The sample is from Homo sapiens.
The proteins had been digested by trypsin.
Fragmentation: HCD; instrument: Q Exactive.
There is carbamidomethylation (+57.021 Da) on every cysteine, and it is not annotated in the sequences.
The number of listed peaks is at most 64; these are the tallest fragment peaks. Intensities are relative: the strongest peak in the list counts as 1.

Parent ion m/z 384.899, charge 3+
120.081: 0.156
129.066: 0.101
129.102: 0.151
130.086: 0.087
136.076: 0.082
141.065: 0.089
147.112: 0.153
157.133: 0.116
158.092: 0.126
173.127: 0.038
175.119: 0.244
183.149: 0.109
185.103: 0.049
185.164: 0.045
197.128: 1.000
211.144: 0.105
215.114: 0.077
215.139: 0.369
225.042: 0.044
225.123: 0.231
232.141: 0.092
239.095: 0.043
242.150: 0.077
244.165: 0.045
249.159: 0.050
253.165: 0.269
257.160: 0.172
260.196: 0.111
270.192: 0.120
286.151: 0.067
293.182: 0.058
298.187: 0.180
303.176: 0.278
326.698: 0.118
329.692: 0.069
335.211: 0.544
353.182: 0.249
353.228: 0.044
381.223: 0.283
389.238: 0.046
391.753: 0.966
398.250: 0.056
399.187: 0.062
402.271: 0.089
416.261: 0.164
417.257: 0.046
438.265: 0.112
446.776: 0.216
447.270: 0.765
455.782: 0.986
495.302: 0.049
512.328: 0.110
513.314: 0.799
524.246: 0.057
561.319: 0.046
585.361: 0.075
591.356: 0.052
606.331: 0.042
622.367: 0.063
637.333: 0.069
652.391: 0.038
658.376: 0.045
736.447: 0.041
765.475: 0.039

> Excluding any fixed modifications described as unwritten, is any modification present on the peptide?
No, nothing to report.

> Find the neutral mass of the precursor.
Take the m/z, subtract 1.00728, multiply what remains by 3, and you get 1151.675 Da.

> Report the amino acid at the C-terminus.
Arginine [R].

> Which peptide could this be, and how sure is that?
1. ELQLRPLAGR - 0.99

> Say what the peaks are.
455.782 (y8 2+); 391.753 (y7 2+); 513.314 (y5); 447.270 (y8-NH3 2+); 335.211 (y6 2+); 215.139 (a2); 303.176 (y3); 353.182 (b3-H2O); 175.119 (y1); 225.123 (b2-H2O); 257.160 (y5 2+); 416.261 (y4); 158.092 (y1-NH3); 270.192 (internal LR); 326.698 (y6-NH3 2+); 512.328 (y9 2+); 183.149 (internal PL-CO); 211.144 (internal PL); 129.066 (internal AG); 232.141 (y2); 242.150 (internal LQ); 215.114 (y2-NH3); 286.151 (y3-NH3); 622.367 (b5-H2O); 398.250 (y4-H2O); 495.302 (internal QLRP); 765.475 (y7-NH3); 652.391 (y6-NH3)

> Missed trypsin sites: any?
No missed cleavages.

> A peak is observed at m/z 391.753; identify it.
m/z 391.753 represents y7 2+, namely the last 7 residues (LRPLAGR), charge 2+.

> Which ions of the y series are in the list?
y1, y2, y3, y4, y5, y6, y7, y8 and y9.

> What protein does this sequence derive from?
SAYSvFN domain-containing protein 1 (SAYSD1, Q9NPB0), residues 174 to 183.